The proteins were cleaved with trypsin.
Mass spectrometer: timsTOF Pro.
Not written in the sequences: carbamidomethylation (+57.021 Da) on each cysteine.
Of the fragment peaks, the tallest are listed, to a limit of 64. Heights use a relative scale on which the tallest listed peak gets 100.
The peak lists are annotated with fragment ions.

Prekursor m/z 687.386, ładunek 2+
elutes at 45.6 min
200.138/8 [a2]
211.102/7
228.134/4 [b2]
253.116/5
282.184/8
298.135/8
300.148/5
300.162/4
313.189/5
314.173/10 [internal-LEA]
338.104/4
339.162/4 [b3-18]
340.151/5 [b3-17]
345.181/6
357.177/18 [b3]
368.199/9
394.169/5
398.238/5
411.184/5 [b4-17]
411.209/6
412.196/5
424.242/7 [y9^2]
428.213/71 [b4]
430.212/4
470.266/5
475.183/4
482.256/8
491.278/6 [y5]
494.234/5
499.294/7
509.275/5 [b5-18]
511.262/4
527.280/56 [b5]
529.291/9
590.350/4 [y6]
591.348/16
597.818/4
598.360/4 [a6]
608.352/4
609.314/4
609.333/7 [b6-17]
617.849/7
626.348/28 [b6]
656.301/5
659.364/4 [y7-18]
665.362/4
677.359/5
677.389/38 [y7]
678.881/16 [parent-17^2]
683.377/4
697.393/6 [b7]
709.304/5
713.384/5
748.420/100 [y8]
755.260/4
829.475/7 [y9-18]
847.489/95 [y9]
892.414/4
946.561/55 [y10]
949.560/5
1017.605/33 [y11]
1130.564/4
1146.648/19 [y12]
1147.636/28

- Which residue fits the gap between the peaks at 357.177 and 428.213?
  They sit 71.036 apart, and that matches alanine (A) (residue mass 71.037).

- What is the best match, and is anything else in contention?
  NLEAVVASVTAATK (confidence 99%)

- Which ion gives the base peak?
  m/z 748.420, ion y8, the last 8 residues (ASVTAATK), charge 1+.

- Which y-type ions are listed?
  y5, y6, y7, y8, y9, y10, y11 and y12.

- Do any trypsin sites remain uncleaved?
  Count: 0.

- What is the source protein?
  PHB granule-associated protein, phasin2 (CCNA_02242, A0A0H3CBK2), residues 43 to 56.